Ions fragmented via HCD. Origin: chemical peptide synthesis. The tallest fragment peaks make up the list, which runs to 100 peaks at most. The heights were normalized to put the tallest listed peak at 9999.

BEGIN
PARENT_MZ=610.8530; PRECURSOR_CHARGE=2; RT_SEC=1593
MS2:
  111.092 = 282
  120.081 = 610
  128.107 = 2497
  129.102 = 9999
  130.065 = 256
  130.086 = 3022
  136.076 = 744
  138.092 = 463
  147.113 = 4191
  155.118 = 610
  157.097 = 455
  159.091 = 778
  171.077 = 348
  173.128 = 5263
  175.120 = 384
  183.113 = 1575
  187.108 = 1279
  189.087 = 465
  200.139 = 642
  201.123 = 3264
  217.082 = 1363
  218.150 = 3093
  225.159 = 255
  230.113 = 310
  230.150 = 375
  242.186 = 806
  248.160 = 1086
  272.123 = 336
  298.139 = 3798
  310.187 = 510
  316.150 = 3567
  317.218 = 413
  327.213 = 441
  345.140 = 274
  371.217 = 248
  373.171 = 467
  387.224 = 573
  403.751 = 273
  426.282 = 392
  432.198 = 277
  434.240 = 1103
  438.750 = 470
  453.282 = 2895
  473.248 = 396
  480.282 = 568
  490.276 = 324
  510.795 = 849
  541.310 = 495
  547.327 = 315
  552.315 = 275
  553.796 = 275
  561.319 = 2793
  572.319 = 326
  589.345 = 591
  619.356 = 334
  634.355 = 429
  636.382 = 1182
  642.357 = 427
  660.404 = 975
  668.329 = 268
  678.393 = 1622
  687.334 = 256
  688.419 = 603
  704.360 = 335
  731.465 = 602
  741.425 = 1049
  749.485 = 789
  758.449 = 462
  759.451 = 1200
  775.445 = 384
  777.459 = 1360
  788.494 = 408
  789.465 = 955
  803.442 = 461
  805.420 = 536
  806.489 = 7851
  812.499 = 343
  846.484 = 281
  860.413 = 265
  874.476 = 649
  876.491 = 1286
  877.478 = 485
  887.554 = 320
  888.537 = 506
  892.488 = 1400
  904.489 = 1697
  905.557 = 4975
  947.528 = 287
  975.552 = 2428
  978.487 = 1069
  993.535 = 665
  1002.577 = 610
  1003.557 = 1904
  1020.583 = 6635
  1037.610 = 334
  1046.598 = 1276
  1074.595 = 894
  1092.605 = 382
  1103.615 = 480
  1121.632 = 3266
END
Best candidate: VTDVGIRYVAK (high)
Calculated monoisotopic mass: 1219.6925 Da; Error: -0.8 ppm; Intensity explained: 71%; Backbone bonds with an ion: 9 of 10; Measured neutral mass: 1219.691 Da
Assigned peaks:
y1 +K: 147.113
y2 +A: 218.150
y3 +V: 317.218
y4 +Y: 480.282
y5 +R: 636.382
y7 +GI: 806.489
y7++: 403.751
y8 +V: 905.557
y8++: 453.282
y9 +D: 1020.583
y9++: 510.795
y10 +T: 1121.632
y10++: 561.319
b2 +VT: 201.123
b3 +D: 316.150
b7: 741.425
b7++: 371.217
b8 +Y: 904.489
b9 +V: 1003.557
b10 +A: 1074.595
y1-H2O: 129.102
y1-NH3: 130.086
y2-H2O: 200.139
y5-NH3: 619.356
y7-NH3: 789.465
y8-NH3: 888.537
y9-H2O: 1002.577
y10-H2O: 1103.615
y10-H2O++: 552.315
b2-H2O: 183.113
b3-H2O: 298.139
a2: 173.128
a8: 876.491
a10: 1046.598
int(VG): 157.097
int(TD-CO): 189.087
int(TD): 217.082
int(DVG): 272.123
int(GIR): 327.213
int(TDVG): 373.171
int(VGIR): 426.282
int(GIRY): 490.276
imm. Y: 136.076